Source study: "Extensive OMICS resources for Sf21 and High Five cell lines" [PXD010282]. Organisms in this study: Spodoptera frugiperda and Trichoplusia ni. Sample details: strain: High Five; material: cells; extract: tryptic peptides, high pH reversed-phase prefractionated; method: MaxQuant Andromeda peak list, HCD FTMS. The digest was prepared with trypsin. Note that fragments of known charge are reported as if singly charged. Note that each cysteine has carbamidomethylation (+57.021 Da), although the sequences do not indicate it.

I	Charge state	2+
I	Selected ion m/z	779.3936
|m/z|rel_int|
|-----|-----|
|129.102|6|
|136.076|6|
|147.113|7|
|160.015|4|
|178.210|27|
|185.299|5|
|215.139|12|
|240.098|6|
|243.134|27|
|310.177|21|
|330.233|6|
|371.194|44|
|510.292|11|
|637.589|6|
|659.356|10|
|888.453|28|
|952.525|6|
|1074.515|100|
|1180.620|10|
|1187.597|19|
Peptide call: LEQLGEGSYATVYK - near certain
PTMs: none
Theoretical neutral mass: 1556.7722 Da
Mass error: +0.3 ppm
Intensity explained: 78%
Bond coverage: 7 of 13
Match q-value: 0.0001
Neutral mass: 1556.773 Da
Order not shown by the fragments: L1-E2, G5-E6, G7-A10, T11-V12
Fragment annotation:
* 129.102 = y1-H2O
* 136.076 = Imm-Y
* 147.113 = y1
* 215.139 = a2
* 243.134 = b2
* 310.177 = y2
* 371.194 = b3
* 510.292 = y4
* 888.453 = y8
* 1074.515 = y10
* 1187.597 = y11